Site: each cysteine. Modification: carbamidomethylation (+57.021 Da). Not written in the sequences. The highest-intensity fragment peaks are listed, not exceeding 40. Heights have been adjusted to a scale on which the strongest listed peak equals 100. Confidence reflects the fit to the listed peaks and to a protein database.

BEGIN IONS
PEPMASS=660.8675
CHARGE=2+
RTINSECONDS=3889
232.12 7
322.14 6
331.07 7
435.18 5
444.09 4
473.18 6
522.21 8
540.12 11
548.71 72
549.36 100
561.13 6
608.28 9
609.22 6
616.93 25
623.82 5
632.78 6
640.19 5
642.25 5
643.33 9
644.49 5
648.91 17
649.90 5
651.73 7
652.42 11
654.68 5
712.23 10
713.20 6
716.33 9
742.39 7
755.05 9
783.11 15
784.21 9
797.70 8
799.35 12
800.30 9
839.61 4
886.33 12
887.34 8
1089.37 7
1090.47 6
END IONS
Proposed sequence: [Gln->pyro-Glu]-QIPLSGPNSIVGR [99%]
Mods: cyclisation to pyroglutamate on the N-terminus | Formula: C58H97N17O18 | Precursor mass error: +0.5 ppm | Intensity explained: 36% | Bond coverage: 8 of 12 | Neutral mass: 1319.720 Da
Marked peaks: y2+ 232.12, y3+ 331.07, y4+ 444.09, y7+ 742.39, y8+ 799.35, y9+ 886.33, y11++ 548.71, b3+ 322.14, b4+ 435.18, b5+ 522.21, b11+ 1089.37, b6-H2O+ 561.13, parent-H2O++ 651.73, y9+ 13C 887.34, b11+ 13C 1090.47

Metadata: Digestion was done with trypsin. Fragmentation: CID. Fragment m/z values are accurate only to about 0.5.